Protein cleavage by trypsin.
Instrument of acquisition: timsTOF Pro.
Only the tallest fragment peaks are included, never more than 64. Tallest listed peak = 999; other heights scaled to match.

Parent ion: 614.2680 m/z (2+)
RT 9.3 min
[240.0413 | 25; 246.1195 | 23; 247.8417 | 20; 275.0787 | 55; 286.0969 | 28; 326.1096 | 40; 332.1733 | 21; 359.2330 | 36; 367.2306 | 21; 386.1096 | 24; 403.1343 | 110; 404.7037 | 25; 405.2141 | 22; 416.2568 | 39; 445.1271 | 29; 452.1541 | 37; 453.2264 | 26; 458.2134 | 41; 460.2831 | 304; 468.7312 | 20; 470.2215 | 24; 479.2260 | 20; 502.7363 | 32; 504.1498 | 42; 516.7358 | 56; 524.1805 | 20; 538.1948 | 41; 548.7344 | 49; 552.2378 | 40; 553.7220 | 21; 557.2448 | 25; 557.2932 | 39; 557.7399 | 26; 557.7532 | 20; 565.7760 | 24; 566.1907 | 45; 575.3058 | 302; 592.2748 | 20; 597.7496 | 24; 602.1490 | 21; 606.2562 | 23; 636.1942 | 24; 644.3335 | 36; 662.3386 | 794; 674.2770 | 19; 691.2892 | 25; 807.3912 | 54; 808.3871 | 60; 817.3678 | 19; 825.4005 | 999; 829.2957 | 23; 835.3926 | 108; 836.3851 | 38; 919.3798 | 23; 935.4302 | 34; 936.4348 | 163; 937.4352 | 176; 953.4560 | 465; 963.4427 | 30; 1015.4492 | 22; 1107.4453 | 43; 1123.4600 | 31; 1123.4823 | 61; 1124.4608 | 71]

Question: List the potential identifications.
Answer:
1. NC(cam)QYSDTLAR, 99%

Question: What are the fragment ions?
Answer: 275.08 b2, 359.23 y3, 386.11 b3-NH3, 403.13 b3, 452.15 C(cam)QY internal, 460.28 y4, 548.73 y9-NH3++, 557.24 y9++, 557.29 y5-H2O, 566.19 b4, 575.31 y5, 636.19 b5-NH3, 644.33 y6-H2O, 662.34 y6, 807.39 y7-H2O, 825.40 y7, 936.43 y8-NH3, 937.44 y8-NH3 isotope, 953.46 y8

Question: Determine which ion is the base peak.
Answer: m/z 825.4005 is y7: the last 7 residues (YSDTLAR), charge 1+.